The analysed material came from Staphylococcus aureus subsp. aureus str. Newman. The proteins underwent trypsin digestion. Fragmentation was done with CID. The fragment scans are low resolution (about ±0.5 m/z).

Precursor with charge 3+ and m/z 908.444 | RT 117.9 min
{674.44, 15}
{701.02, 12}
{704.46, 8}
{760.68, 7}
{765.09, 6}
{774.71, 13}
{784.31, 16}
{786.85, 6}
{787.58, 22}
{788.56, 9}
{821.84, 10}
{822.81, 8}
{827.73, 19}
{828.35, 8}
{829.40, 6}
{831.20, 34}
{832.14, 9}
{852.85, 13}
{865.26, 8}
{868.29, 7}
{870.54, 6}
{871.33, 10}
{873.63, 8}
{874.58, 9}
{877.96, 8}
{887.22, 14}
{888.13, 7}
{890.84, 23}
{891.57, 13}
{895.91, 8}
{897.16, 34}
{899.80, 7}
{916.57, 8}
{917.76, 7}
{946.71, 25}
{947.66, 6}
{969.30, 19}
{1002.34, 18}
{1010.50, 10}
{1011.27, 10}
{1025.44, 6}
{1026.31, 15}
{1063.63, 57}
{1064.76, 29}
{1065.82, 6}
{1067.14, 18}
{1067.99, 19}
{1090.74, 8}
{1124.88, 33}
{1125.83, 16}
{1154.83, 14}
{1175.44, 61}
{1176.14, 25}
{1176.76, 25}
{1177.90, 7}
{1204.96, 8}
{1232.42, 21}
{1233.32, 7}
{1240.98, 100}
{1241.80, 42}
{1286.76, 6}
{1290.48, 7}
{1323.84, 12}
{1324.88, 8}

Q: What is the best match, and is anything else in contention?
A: NEMTDLQSTHKDFLFEIEEVGIK, probability 0.99

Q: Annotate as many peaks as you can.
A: 674.44 (y6) | 701.02 (b12^2+) | 704.46 (b6) | 774.71 (b13^2+) | 784.31 (y13^2+) | 787.58 (y7) | 788.56 (y7 13C) | 827.73 (y21^3+) | 831.20 (b14^2+) | 852.85 (y14^2+) | 916.57 (y8) | 946.71 (y16^2+) | 969.30 (b16^2+) | 1010.50 (y17^2+) | 1063.63 (y9) | 1064.76 (y9 13C) | 1067.14 (y18^2+) | 1124.88 (y19^2+) | 1154.83 (b19^2+) | 1175.44 (y20^2+) | 1176.76 (y10) | 1177.90 (y10 13C) | 1240.98 (y21^2+) | 1323.84 (y11) | 1324.88 (y11 13C)

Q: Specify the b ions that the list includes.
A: b6, b12, b13, b14, b16 and b19.

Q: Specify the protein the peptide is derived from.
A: GTP cyclohydrolase FolE2 (folE2, A6QEL9), residues 31 to 53.

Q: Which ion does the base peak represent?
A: m/z: 1240.98 | Ion: y21^2+ | Description: the last 21 residues (MTDLQSTHKDFLFEIEEVGIK), charge 2+

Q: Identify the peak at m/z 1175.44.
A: The annotation at m/z 1175.44 is y20^2+, which stands for the last 20 residues (TDLQSTHKDFLFEIEEVGIK), charge 2+.